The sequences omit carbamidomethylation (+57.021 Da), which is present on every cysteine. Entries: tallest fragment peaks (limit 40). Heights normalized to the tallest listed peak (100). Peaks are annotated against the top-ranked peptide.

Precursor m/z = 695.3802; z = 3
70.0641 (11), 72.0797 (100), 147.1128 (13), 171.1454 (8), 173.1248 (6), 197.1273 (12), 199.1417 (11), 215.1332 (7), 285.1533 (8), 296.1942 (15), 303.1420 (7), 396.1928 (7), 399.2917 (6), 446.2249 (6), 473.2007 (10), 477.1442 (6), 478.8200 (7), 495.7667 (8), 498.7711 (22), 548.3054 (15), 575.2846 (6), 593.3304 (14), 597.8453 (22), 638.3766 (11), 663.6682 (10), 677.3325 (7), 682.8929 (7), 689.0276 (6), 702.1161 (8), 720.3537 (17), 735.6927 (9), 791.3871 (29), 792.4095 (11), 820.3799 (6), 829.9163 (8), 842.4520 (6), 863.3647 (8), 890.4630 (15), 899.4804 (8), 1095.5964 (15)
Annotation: y1 147.11; y6 720.35; y7 791.39; y7++ 396.19; y8 890.46; y11++ 593.33; b9 899.48; b11 1095.60; b2-H2O 197.13; b3-H2O 296.19; b6-H2O 638.38; internal-VV 199.14; internal-EDGK[Carbamyl] 473.20; imm(P) 70.06; imm(V) 72.08
Putative peptide: ITVITQGADPVVVAEDGK[Carbamyl]TK - speculative

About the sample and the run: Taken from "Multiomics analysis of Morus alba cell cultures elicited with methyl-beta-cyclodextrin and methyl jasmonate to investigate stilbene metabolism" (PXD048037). Organism: Morus alba. Peptides were generated by digestion with trypsin. Recorded with CID fragmentation (instrument: 6550 iFunnel Q-TOF LC/MS).